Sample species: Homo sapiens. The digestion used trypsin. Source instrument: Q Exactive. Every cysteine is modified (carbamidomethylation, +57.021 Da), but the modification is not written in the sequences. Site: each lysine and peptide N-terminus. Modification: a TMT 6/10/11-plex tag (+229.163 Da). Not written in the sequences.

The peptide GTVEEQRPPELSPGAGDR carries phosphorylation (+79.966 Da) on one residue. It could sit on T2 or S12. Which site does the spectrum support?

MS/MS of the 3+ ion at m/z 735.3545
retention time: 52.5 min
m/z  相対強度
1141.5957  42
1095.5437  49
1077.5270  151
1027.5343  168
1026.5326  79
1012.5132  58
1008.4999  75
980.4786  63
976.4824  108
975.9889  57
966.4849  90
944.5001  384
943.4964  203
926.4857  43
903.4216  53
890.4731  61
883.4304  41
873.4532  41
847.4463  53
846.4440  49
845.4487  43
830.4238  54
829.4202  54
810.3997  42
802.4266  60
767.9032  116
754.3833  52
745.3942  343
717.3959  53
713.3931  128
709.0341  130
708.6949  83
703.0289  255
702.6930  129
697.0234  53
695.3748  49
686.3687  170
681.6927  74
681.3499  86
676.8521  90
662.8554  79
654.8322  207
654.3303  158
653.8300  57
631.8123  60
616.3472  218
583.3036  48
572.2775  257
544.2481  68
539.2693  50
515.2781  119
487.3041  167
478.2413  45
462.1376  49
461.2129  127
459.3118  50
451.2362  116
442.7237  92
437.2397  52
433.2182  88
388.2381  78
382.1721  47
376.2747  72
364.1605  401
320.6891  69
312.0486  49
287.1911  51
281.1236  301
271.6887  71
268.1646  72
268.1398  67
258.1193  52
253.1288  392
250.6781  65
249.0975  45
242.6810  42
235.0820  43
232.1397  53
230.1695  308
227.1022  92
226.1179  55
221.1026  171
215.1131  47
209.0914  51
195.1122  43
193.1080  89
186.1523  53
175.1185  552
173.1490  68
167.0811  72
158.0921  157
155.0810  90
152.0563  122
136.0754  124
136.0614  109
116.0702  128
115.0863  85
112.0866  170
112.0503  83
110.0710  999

It is S12, and not T2, that fits b3 at 487.3041, b4 at 616.3472 and b5 at 745.3942. Result: site S12, GTVEEQRPPELS[Phospho]PGAGDR.

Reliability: 0.99
Ion assignments:
112.0866: immonium R-NH3
158.0921: y1-NH3
175.1185: y1
226.1179: internal-PGA
230.1695: tag ion
287.1911: b1
388.2381: b2
437.2397: internal-PPEL
459.3118: a3
487.3041: b3
515.2781: b7++
539.2693: y11-H3PO4++
572.2775: y6
616.3472: b4
676.8521: b10++
681.3499: y13-H3PO4++
702.6930: p-H3PO4+++
703.0289: p-H3PO4+++ 13C
717.3959: a5
745.3942: b5
754.3833: y8-H3PO4
767.9032: b12-H3PO4++
845.4487: a6
873.4532: b6
883.4304: y9-H3PO4
966.4849: b17-H3PO4++
980.4786: y10-H3PO4
1077.5270: y11-H3PO4